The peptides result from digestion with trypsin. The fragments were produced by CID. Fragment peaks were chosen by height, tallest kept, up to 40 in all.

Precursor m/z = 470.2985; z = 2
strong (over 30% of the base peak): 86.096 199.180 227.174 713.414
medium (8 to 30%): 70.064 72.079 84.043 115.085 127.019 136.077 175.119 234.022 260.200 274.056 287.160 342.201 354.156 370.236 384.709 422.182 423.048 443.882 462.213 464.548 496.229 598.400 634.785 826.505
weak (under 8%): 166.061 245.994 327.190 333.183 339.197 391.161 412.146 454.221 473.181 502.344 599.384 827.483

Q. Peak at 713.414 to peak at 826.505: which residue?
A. Gap 113.091: leucine or isoleucine (L/I), residue mass 113.084.

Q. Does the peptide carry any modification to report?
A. Modifications to report: none.

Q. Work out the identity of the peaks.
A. [(260.200, "y2 +IK"), (598.400, "y5 +PLQ"), (713.414, "y6 +D"), (826.505, "y7 +L"), (227.174, "b2 +IL"), (342.201, "b3 +D"), (199.180, "a2"), (70.064, "immonium P"), (84.043, "immonium Q-NH3"), (86.096, "immonium L/I")]

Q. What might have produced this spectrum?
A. ILDPLQIK (highly likely, 90%)

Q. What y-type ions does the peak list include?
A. y2, y5, y6 and y7.

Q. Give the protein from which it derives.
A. DUF4872 domain-containing protein (HFX_6060, I3RAC7), residues 197 to 204.